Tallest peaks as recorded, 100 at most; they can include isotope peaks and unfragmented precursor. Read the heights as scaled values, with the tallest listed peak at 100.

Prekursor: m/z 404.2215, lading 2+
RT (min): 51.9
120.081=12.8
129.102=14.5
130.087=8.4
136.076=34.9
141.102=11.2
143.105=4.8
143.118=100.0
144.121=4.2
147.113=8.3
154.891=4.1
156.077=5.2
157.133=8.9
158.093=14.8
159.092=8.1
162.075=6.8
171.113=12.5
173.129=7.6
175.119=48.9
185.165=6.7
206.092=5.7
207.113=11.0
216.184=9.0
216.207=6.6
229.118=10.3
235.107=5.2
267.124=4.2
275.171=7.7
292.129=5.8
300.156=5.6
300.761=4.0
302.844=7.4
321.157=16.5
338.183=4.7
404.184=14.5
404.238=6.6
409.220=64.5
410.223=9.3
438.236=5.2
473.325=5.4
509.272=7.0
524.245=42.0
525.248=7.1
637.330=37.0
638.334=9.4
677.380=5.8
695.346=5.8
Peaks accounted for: 175.12 (y1 +R), 338.18 (y2 +Y), 409.22 (y3 +A), 524.25 (y4 +D), 637.33 (y5 +L), 171.11 (b2 +GI), 158.09 (y1-NH3), 321.16 (y2-NH3), 143.12 (a2), 207.11 (int AY-CO), 229.12 (int LD), 235.11 (int AY), 300.16 (int LDA), 136.08 (imm. Y), 144.12 (a2 isotope), 410.22 (y3 isotope), 525.25 (y4 isotope), 638.33 (y5 isotope)
Peptide call: GILDAYR - 99%
Formula: C36H58N10O11; Theoretical neutral mass: 806.4287 Da; Cleavages seen: 5 of 6; Observed mass: 806.428 Da

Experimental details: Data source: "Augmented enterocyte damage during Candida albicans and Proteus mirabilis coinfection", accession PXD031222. Species in the dataset: Candida albicans and Proteus mirabilis HI4320. Sample details: strain: HI4320; medium: KBM cell culture medium; treatment: none (unconditioned medium); time: 5 h. Proteolytic enzyme: trypsin. MS/MS acquired on Q Exactive HF.